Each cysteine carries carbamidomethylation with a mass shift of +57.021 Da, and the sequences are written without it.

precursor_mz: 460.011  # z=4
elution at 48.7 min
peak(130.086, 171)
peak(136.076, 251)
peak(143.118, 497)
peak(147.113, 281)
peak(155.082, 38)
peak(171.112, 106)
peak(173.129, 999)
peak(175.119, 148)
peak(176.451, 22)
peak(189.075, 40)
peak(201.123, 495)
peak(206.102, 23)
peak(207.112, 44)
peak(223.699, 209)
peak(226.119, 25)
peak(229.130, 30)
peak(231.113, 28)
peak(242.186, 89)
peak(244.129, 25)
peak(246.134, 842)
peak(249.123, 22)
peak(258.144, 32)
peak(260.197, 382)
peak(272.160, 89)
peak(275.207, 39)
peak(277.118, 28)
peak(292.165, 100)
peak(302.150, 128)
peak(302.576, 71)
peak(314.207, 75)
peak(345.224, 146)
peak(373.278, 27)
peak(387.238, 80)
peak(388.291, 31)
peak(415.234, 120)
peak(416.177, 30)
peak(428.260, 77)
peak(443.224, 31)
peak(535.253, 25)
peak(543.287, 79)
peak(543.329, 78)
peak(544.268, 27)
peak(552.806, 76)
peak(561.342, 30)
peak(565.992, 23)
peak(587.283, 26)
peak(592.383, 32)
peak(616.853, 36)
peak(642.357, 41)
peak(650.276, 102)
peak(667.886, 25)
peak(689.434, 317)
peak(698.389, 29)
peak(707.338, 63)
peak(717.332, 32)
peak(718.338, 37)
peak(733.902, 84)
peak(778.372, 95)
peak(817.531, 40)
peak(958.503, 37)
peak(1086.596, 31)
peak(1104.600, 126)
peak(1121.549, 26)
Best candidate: AVSIAYKGDDKPGFLKK, confident
Modifications: none | Molecular formula: C85H137N21O24 | Backbone bonds with an ion: 12 of 16 | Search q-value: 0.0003 | Protein: Uncharacterized protein At4g01050 family (KK1_002305, A0A151SMS0) | Protein's organism: Cajanus cajan | Stretches of unproven order: A1-V2, G8-D10, G13-F14
Interpreted peaks:
| m/z | ion |
|---|---|
| 143.118 | a2 |
| 689.434 | y6 |
| 147.113 | y1 |
| 136.076 | immonium Y |
| 130.086 | y1-NH3 |
| 345.224 | y6^2+ |
| 302.150 | PGF internal |
| 1104.600 | y10 |
| 415.234 | PGFL internal |
| 171.112 | b2 |
| 272.160 | SIA internal |
| 733.902 | y13^2+ |
| 543.329 | PGFLK internal |
| 552.806 | y10^2+ |
| 817.531 | y7 |
| 275.207 | y2 |
| 616.853 | y11^2+ |
| 592.383 | y5 |
| 258.144 | b3 |
| 1086.596 | y10-H2O |
| 388.291 | y3 |
| 416.177 | KGDD internal |
| 698.389 | y12^2+ |

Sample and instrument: The biological source of the sample is Cajanus cajan. Experimental condition: material: leaf. The enzyme used for digestion was trypsin. The instrument was Q Exactive HF.